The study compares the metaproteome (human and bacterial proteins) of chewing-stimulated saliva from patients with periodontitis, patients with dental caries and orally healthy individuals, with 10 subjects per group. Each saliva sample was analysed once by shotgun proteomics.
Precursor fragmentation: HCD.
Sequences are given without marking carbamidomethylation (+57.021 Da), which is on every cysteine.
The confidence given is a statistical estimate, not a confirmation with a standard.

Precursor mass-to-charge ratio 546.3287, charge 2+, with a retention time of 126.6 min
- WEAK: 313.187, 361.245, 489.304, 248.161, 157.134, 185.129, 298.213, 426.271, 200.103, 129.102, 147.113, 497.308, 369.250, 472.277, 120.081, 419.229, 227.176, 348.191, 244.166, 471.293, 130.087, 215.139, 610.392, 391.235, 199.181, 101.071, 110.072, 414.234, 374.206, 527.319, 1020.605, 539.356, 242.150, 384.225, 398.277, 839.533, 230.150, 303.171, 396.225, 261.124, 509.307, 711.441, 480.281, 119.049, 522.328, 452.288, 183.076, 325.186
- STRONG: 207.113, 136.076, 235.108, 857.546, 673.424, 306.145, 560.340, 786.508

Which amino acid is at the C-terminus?
Lysine, symbol K.

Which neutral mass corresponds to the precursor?
1090.643 Da, obtained as 2 × (m/z − 1.00728).

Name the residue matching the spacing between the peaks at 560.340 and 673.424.
The residue mass of leucine or isoleucine (L/I) is 113.084, which matches the gap of 113.084.

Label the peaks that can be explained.
y1 +K: 147.113
y2 +T: 248.161
y3 +L: 361.245
y4 +Q: 489.304
y5 +A: 560.340
y6 +L: 673.424
y7 +L: 786.508
y8 +A: 857.546
y9 +Y: 1020.605
b2 +AY: 235.108
b3 +A: 306.145
b4 +L: 419.229
y1-H2O: 129.102
y1-NH3: 130.087
y2-H2O: 230.150
y4-H2O: 471.293
y4-NH3: 472.277
y8-H2O: 839.533
a2: 207.113
a4: 391.235
int(AL-CO): 157.134
int(AL): 185.129
int(LL-CO): 199.181
int(AQ): 200.103
int(LT): 215.139
int(LL): 227.176
int(QL): 242.150
int(ALL): 298.213
int(LAQ): 313.187
int(YAL): 348.191
int(ALLA): 369.250
int(AQLT): 414.234
int(LLAQ): 426.271
immonium Q: 101.071
immonium Y: 136.076

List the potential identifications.
AYALLAQLTK - 99%

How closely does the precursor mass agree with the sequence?
The calculated value is m/z 546.3266, and the resulting error is +3.8 ppm.

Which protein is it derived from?
Alpha-2-macroglobulin-like protein 1 (A2ML1, A8K2U0), residues 1198 to 1207.